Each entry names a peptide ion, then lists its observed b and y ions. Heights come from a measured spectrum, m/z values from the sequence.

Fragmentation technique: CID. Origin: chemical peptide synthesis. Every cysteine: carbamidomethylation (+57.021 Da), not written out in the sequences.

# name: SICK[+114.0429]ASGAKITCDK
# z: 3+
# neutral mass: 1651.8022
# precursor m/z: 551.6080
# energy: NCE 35
# m/z (Th)  relative abundance  annotation
201.123  0.030  b2
361.154  0.010  b3
446.731  0.020  y8^2
490.247  0.030  y9^2
523.218  0.070  y4
525.766  0.060  y10^2
636.302  0.030  y5
646.835  0.150  y11^2
726.850  1.000  y12^2
753.856  0.020  b13^2

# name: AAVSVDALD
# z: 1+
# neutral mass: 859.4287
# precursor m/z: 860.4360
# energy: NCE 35
# m/z (Th)  relative abundance  annotation
329.182  0.027  b4
428.250  0.067  b5
532.261  0.027  y5
543.277  0.080  b6
614.314  0.307  b7
619.293  0.120  y6
718.362  0.080  y7
727.398  1.000  b8
789.399  0.067  y8

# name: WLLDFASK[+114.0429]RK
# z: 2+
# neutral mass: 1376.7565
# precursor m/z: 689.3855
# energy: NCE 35
# m/z (Th)  relative abundance  annotation
300.171  0.360  b2
303.214  0.050  y2
352.214  0.020  y5^2
413.255  0.130  b3
425.748  0.330  y6^2
483.262  0.180  y7^2
528.282  0.300  b4
538.282  0.050  b8^2
539.804  1.000  y8^2
545.352  0.150  y3
596.346  0.230  y9^2
616.333  0.160  b9^2
632.384  0.930  y4
675.350  0.200  b5
703.421  0.280  y5
746.387  0.060  b6
833.419  0.080  b7
850.489  0.770  y6
965.516  0.430  y7
1075.557  0.030  b8
1078.600  0.480  y8
1191.684  0.020  y9
1231.658  0.100  b9

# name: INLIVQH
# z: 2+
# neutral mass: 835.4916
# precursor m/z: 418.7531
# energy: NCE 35
# m/z (Th)  relative abundance  annotation
156.077  0.170  y1
228.134  0.610  b2
248.648  0.020  y4^2
284.135  0.050  y2
305.190  0.050  y5^2
341.218  0.430  b3
362.211  0.040  y6^2
383.204  0.630  y3
454.302  0.180  b4
496.288  0.640  y4
553.371  0.050  b5
609.372  1.000  y5
681.429  0.060  b6
723.415  0.160  y6